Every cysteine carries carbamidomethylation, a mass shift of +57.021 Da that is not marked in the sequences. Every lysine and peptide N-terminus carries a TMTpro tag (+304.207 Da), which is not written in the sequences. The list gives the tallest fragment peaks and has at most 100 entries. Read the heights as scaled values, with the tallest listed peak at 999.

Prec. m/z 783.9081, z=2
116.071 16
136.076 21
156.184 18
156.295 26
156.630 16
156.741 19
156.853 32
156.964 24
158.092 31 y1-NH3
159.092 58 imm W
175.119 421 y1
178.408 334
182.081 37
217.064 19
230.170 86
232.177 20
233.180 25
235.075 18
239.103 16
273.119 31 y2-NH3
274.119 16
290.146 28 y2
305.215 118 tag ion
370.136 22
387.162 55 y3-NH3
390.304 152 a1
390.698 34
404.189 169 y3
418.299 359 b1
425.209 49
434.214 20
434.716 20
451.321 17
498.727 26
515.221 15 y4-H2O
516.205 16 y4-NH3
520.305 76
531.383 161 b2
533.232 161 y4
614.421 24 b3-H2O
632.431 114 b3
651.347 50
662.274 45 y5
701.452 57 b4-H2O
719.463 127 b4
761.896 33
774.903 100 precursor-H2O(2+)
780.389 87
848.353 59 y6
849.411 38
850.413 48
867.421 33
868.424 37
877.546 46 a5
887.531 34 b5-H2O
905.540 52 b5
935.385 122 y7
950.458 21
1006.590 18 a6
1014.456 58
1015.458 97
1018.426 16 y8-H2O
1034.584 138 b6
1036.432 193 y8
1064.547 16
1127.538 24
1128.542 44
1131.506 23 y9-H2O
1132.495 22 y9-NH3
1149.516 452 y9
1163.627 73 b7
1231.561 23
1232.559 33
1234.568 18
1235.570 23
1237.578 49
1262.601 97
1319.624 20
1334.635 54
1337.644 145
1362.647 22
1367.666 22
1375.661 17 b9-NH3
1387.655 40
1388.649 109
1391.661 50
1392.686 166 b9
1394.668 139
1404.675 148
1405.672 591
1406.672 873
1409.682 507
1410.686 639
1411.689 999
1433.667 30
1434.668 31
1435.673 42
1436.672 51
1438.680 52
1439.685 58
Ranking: {"ILTSWEENDR": "99%"}
Molecular formula: C62[13C]7H108N16[15N]2O23 | Precursor error: +0.4 ppm | Explained intensity: 36% | Cleavages seen: 9 of 9 | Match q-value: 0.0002 | From protein: Serine/threonine-protein phosphatase 6 regulatory subunit 1 (PPP6R1, Q9UPN7) | Location: 443-452 | Precursor neutral mass: 1565.802 Da | Order not fixed by the main ion series: none

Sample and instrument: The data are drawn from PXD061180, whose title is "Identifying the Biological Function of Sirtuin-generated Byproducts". Sampled organism(s): Homo sapiens. Sample conditions: strain: HCT116; material: cell lysate; extract: soluble fraction after 48-58 °C heat gradient; multiplexed treatments: water control, O-acetyl-ADP-ribose, ADP-ribose, nicotinamide, NAD, AMP (1 mM each). Digested with trypsin. Fragmentation: HCD; instrument: Orbitrap Fusion Lumos.